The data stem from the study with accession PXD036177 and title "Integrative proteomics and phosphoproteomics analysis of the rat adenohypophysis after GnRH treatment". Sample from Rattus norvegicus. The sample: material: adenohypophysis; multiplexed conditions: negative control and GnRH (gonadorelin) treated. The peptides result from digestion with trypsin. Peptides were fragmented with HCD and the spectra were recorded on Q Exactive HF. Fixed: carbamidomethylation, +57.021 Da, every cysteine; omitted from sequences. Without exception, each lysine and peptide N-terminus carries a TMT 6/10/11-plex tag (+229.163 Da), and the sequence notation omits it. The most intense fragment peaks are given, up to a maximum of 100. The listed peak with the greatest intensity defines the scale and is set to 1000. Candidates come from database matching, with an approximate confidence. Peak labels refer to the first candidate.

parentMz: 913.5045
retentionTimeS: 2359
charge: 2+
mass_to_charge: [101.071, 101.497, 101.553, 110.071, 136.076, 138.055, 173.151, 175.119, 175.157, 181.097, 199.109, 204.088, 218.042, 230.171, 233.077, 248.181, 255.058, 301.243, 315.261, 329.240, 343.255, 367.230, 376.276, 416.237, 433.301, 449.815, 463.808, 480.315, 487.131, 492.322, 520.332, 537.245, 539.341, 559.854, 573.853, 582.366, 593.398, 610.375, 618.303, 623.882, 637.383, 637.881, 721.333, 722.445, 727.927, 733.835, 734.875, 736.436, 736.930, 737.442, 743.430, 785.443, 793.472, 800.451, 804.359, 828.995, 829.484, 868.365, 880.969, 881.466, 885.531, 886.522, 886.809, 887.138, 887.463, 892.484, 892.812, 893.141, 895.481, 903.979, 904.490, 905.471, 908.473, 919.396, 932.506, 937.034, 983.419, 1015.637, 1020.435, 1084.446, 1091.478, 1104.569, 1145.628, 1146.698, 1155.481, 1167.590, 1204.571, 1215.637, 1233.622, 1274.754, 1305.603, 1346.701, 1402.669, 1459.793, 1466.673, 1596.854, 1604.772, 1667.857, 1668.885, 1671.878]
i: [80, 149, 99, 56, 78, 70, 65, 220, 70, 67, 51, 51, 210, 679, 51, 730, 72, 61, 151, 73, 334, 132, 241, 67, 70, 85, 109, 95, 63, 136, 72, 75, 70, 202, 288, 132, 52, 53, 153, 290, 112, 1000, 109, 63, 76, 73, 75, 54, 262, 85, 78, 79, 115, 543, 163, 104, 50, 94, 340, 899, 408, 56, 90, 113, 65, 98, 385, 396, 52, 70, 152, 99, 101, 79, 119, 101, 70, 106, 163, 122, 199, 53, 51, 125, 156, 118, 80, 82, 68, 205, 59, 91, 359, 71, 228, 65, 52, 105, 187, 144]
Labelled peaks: none made
First choice: no peptide assigned